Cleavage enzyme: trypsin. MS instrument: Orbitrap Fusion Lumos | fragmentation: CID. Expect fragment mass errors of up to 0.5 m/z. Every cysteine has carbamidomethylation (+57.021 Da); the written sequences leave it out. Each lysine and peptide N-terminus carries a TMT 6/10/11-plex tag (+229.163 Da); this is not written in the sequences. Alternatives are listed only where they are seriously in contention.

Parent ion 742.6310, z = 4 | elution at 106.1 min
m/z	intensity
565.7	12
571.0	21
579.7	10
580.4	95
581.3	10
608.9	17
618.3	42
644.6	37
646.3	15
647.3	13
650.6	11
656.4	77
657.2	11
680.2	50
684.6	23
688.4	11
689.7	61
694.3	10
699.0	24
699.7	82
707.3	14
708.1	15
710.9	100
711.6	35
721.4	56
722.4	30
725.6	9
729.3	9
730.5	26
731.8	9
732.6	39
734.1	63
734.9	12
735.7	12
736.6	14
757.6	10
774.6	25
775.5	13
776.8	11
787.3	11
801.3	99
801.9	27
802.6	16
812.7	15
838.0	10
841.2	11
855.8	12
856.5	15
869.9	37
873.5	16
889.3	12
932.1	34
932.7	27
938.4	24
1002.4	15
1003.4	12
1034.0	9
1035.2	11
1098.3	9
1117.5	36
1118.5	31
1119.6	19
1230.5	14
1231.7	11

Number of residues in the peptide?
The peptide has 21 residues.

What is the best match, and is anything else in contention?
GEKEQQEAIEHIDEVQNEIDR
Match confidence: 99%

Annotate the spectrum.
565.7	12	unknown
571.0	21	unknown
579.7	10	unknown
580.4	95	unknown
581.3	10	unknown
608.9	17	unknown
618.3	42	unknown
644.6	37	b7++
646.3	15	y5
647.3	13	unknown
650.6	11	unknown
656.4	77	b13+++
657.2	11	unknown
680.2	50	b8++
684.6	23	y11++
688.4	11	unknown
689.7	61	y17+++
694.3	10	unknown
699.0	24	unknown
699.7	82	unknown
707.3	14	unknown
708.1	15	unknown
710.9	100	unknown
711.6	35	unknown
721.4	56	unknown
722.4	30	unknown
725.6	9	unknown
729.3	9	unknown
730.5	26	unknown
731.8	9	unknown
732.6	39	y18+++
734.1	63	unknown
734.9	12	unknown
735.7	12	unknown
736.6	14	b9++
757.6	10	unknown
774.6	25	y6
775.5	13	y6 iso1
776.8	11	unknown
787.3	11	unknown
801.3	99	b10++
801.9	27	unknown
802.6	16	unknown
812.7	15	unknown
838.0	10	unknown
841.2	11	y14++
855.8	12	unknown
856.5	15	unknown
869.9	37	b11++
873.5	16	y7
889.3	12	unknown
932.1	34	b20+++
932.7	27	unknown
938.4	24	unknown
1002.4	15	y8
1003.4	12	y8 iso1
1034.0	9	unknown
1035.2	11	unknown
1098.3	9	unknown
1117.5	36	y9
1118.5	31	y9 iso1
1119.6	19	unknown
1230.5	14	y10
1231.7	11	unknown

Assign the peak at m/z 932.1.
m/z 932.1 is identified as b20+++, representing the first 20 residues (GEKEQQEAIEHIDEVQNEID), charge 3+.

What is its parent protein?
Protein SET (SET, Q01105), residues 37 to 57 (other genes whose proteins hold it: 1).

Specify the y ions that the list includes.
y5, y6, y7, y8, y9, y10, y11, y14, y17 and y18.

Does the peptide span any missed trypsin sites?
The number of missed sites is 1: after K3.